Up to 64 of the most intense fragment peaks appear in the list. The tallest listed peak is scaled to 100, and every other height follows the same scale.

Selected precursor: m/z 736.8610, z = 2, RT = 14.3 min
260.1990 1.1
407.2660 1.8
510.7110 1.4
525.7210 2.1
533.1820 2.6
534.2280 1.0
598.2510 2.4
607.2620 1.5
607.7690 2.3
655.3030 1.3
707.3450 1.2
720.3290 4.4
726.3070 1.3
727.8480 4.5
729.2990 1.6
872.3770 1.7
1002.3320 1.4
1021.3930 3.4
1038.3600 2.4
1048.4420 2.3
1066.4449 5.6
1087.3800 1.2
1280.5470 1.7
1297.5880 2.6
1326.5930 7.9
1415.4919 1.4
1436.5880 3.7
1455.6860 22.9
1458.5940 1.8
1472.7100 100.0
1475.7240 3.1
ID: QAEEEREH(cam)FLK
Est. probability: 0.35
Runners-up: n/a
Precursor neutral mass: 1471.707 Da
Identified fragments:
  1472.71 precursor
  1326.59 b10
  1066.44 b8
  727.85 precursor-H2O++
  598.25 b9-H2O++
  1048.44 b8-H2O
  407.27 y3
  872.38 b7
  607.26 b9++
  655.30 b10-NH3++
  726.31 b6-NH3
  260.20 y2

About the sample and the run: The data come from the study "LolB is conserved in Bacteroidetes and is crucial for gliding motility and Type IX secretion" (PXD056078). Sample organism: Flavobacterium johnsoniae. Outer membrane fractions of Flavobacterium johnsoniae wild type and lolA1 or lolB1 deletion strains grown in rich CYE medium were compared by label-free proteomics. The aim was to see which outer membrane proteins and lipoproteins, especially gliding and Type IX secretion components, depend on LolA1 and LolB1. Digestion enzyme: trypsin. The mass spectrometer was timsTOF Pro.